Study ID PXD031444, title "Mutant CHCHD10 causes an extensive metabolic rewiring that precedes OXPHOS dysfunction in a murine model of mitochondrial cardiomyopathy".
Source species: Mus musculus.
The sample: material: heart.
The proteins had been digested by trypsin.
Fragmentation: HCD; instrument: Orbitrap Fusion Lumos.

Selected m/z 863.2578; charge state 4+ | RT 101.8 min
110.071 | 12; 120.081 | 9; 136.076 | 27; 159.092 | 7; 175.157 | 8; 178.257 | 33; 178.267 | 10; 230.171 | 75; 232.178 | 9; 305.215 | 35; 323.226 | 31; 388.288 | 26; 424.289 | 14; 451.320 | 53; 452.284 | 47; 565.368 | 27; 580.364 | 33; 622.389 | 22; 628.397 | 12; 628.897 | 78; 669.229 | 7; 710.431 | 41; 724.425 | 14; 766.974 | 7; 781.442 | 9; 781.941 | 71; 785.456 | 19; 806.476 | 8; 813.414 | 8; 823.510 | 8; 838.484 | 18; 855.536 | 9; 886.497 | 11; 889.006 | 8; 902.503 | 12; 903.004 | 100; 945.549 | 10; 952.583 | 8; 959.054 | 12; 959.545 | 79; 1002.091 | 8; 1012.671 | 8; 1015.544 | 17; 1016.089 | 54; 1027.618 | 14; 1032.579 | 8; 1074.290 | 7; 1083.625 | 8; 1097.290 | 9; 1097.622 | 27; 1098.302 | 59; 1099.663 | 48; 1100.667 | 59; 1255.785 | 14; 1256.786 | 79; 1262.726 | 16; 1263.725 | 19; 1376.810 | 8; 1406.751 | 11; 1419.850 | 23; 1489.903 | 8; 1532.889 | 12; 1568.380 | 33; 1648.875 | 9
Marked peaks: 120.081 imm F; 136.076 imm Y; 305.215 tag ion; 424.289 a1; 451.320 y1; 452.284 b1; 565.368 b2; 580.364 y2; 622.389 b3; 628.897 y5(2+); 710.431 y6(2+); 724.425 b7(2+); 766.974 y7(2+); 781.941 b8(2+); 785.456 b4; 806.476 internal-PFK[TMTpro]E; 823.510 y8(2+); 838.484 b9(2+); 886.497 b5; 903.004 b10(2+); 959.545 b11(2+); 1002.091 y11(2+); 1012.671 y3; 1015.544 b6; 1016.089 b12(2+); 1097.622 b13(2+); 1256.786 y5; 1419.850 y6
ID: [TMTpro]-FLGYTEK[TMTpro]DLELLYPFK[TMTpro]EK[TMTpro]
Probability: 0.99
Modifications: a TMTpro tag on the N-terminus, a TMTpro tag on K7, a TMTpro tag on K16 and a TMTpro tag on K18
Theoretical neutral mass: 3449.0004 Da
Precursor error: +0.5 ppm
Explained intensity: 59%
Bond coverage: 16 of 17
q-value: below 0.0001
Protein's organism: Mus musculus
Measured neutral mass: 3449.002 Da
Residues the ladder does not order: P14-F15